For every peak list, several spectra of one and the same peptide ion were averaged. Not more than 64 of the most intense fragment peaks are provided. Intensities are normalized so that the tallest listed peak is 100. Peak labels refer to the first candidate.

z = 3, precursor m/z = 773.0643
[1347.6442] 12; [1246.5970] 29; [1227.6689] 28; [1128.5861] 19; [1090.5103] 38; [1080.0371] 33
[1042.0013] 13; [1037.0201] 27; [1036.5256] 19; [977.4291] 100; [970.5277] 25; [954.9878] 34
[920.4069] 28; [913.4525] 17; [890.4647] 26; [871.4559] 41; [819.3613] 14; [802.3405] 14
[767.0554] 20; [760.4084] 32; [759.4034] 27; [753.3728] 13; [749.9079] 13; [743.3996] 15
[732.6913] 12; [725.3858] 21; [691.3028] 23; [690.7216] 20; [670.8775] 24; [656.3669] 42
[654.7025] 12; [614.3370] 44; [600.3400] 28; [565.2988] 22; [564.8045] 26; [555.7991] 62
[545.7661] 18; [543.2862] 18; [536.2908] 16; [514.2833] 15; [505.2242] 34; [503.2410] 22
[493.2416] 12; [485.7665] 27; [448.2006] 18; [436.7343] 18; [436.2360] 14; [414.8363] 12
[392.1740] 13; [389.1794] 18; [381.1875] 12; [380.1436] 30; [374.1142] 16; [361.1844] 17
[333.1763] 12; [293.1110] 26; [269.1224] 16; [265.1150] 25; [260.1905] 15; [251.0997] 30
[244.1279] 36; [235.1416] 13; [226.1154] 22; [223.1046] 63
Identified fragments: y3 333.1763, y4 448.2006, y5 505.2242, y6 691.3028, y7 819.3613, y8 920.4069, y9 977.4291, y10 1090.5103, y10^2 545.7661, y12 1246.5970, y13 1347.6442, b5 543.2862, b6 656.3669, b7 743.3996, b8 871.4559, b8^2 436.2360, b9 970.5277, b9^2 485.7665, b10^2 536.2908, b11 1128.5861, b11^2 564.8045, b12 1227.6689, b12^2 614.3370, b13^2 670.8775, b15^2 749.9079, y7-NH3 802.3405, b7-H2O 725.3858, b11-H2O^2 555.7991, precursor-H2O^3 767.0554, b11^2 13C 565.2988
Sequence: GRLESLSQVTGVLGTQWGDEGK
Confidence: secure
PTMs: none
Formula: C99H161N29O35
Calculated mass: 2316.1710 Da

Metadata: This one is from Zea mays. Method used for fragmentation: CID.